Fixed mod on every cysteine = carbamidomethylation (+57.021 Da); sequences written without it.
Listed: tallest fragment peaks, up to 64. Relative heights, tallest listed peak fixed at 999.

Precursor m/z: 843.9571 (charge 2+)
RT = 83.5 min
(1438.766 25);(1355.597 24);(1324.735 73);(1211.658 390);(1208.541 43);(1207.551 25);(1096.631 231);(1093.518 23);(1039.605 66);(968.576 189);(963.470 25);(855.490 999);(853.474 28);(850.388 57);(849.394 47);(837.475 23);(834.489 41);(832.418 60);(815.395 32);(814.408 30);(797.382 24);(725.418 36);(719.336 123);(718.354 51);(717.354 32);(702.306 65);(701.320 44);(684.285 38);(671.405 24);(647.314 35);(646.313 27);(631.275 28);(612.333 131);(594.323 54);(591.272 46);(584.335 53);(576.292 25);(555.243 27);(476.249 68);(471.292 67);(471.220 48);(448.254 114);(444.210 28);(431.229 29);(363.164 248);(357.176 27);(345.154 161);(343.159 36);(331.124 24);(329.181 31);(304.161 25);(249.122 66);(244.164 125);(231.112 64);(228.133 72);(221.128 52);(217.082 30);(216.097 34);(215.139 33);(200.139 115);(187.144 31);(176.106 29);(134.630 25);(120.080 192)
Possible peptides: {"FTNIDGAIPSSLGGLPK": 0.99}
Calculated monoisotopic mass: 1685.8988 Da; Error: +0.5 ppm; Cleavages seen: 10 of 16; Neutral mass: 1685.900 Da
Fragment assignments: F immonium = 120.080 | int NI-CO = 200.139 | int TN = 216.097 | a2 = 221.128 | int NI = 228.133 | b2-H2O = 231.112 | y2 = 244.164 | b2 = 249.122 | int TNI = 329.181 | int NID = 343.159 | b3-H2O = 345.154 | int IDGA = 357.176 | b3 = 363.164 | int TNID = 444.210 | a4 = 448.254 | y5 = 471.292 | b4 = 476.249 | b5 = 591.272 | b6-NH3 = 631.275 | y7 = 671.405 | b7-H2O = 701.320 | b7-NH3 = 702.306 | b7 = 719.336 | b8-H2O = 814.408 | b8-NH3 = 815.395 | b8 = 832.418 | y9-H2O = 837.475 | y9 = 855.490 | y10 = 968.576 | y11 = 1039.605 | y12 = 1096.631 | y13 = 1211.658 | y14 = 1324.735

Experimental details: This sample is of Marchantia polymorpha origin. The sample: run type: fraction series; material: thallus with rhizoids; pooled conditions: Tak-1, Tak-2, Mpfer-1, Mpmri-1; extract: strong cation exchange fractionation; fraction: SCX fraction 6. Peptides were generated by digestion with trypsin. Spectra were recorded on Q Exactive Plus using HCD fragmentation.